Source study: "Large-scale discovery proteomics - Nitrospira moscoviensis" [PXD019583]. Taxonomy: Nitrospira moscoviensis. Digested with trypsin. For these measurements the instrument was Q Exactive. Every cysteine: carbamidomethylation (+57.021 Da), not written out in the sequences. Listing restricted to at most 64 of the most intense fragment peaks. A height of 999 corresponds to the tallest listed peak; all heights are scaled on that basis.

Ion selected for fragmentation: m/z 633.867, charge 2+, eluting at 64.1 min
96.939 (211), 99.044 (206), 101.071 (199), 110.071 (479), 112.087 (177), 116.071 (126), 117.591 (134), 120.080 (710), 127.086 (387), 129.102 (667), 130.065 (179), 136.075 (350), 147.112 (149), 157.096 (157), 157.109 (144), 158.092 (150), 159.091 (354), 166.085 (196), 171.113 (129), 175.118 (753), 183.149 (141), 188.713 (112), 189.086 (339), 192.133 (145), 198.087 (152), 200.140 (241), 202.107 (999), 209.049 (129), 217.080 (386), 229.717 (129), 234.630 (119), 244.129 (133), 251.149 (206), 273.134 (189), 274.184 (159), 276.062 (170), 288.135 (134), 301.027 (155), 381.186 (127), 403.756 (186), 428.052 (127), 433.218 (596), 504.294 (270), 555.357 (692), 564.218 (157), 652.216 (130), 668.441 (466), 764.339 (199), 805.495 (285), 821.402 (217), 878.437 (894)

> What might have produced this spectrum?
VGSAFHLPLLGR, almost certain, 99%

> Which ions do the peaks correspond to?
175.118 (y1), 555.357 (y5), 668.441 (y6), 805.495 (y7), 157.096 (b2), 244.129 (b3), 157.109 (y1-H2O), 158.092 (y1-NH3), 129.102 (a2), 110.071 (immonium H), 112.087 (immonium R-NH3), 120.080 (immonium F)

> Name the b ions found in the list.
b2 and b3.

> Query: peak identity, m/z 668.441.
The ion observed at m/z 668.441 is y6. It represents the last 6 residues (LPLLGR), charge 1+.

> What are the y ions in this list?
y1, y5, y6 and y7.

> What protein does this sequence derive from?
DUF4261 domain-containing protein (NITMOv2_4327, A0A0K2GIA8), residues 214 to 225.